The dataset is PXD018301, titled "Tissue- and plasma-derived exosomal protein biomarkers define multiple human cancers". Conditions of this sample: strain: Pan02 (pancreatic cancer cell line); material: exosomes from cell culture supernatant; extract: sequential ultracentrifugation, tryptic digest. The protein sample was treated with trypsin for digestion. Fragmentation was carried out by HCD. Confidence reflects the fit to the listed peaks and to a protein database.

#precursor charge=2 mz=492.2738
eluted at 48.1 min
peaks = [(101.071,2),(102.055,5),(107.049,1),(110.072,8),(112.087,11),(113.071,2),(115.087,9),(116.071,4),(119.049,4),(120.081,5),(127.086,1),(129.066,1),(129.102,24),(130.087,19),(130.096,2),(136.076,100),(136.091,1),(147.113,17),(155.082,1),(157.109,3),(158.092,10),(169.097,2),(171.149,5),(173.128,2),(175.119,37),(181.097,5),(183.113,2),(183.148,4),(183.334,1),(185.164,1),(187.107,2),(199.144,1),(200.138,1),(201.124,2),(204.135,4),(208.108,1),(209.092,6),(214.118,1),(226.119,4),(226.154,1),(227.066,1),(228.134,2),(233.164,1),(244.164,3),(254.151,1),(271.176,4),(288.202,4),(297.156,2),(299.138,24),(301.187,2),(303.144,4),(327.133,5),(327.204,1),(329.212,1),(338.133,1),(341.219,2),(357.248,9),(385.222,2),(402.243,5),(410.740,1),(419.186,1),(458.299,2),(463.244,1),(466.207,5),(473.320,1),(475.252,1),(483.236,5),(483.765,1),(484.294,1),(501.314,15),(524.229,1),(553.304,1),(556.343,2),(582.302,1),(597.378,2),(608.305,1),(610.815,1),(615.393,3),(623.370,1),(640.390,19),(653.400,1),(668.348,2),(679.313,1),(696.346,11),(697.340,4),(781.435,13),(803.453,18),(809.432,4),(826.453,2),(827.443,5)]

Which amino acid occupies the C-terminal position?
It is arginine (R).

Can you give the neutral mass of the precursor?
In daltons, 982.533, from (m/z − 1.00728) × 2.

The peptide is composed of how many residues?
The peptide is 7 residues long.

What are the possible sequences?
YYRVNLR, 99%

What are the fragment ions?
R-NH3 immonium 112.087
Y immonium 136.076
y1-H2O+ 157.109
y1-NH3+ 158.092
y1+ 175.119
int NL-CO 200.138
int VN 214.118
int NL 228.134
y2-NH3+ 271.176
y2+ 288.202
a2+ 299.138
b2+ 327.133
int VNL 327.204
y5++ 329.212
y3-NH3+ 385.222
y3+ 402.243
y6++ 410.740
b3-NH3+ 466.207
b3+ 483.236
precursor-NH3++ 483.765
y4+ 501.314
b4+ 582.302
y5-NH3+ 640.390
a5+ 668.348
b5-NH3+ 679.313
b5+ 696.346
a6+ 781.435
y6-NH3+ 803.453
b6+ 809.432

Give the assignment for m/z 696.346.
It is b5+ at m/z 696.346: the first 5 residues (YYRVN), charge 1+.

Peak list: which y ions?
y1, y2, y3, y4, y5 and y6.